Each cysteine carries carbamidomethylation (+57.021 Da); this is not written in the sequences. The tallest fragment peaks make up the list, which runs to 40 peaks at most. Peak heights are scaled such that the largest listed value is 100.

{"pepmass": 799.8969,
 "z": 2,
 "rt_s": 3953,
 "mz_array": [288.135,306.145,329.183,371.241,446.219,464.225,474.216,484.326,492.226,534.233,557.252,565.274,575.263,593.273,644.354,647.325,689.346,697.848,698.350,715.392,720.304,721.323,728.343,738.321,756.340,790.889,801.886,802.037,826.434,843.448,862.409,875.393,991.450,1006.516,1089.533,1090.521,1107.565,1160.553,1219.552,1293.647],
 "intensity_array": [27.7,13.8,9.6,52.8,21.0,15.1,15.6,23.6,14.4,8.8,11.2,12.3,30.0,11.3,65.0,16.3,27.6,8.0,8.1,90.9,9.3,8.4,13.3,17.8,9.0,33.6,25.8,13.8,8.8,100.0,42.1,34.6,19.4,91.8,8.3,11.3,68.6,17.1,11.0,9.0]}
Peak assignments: 288.135 is b_3-H2O, 306.145 is b_3, 371.241 is y_3, 474.216 is b_4-H2O, 484.326 is y_4, 492.226 is b_4, 565.274 is a_5, 575.263 is b_5-H2O, 593.273 is b_5, 644.354 is y_5, 647.325 is y_10++, 697.848 is y_11++, 698.350 is y_11++ isotope, 715.392 is y_6, 728.343 is a_6, 738.321 is b_6-H2O, 756.340 is b_6, 790.889 is prec-H2O++, 826.434 is y_7-NH3, 843.448 is y_7, 1006.516 is y_8, 1107.565 is y_9, 1293.647 is y_10
Top hit: FGTWTYQACIPVR (70%); alternatively FGTWTYQACLPVR (30%)
Neutral mass: 1597.779 Da

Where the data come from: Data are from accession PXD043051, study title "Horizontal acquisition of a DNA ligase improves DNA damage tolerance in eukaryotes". Organism of origin: Adineta vaga. Sample details: material: whole animal soluble protein extract. Protease for the digest: trypsin. Analysis was carried out on timsTOF Pro.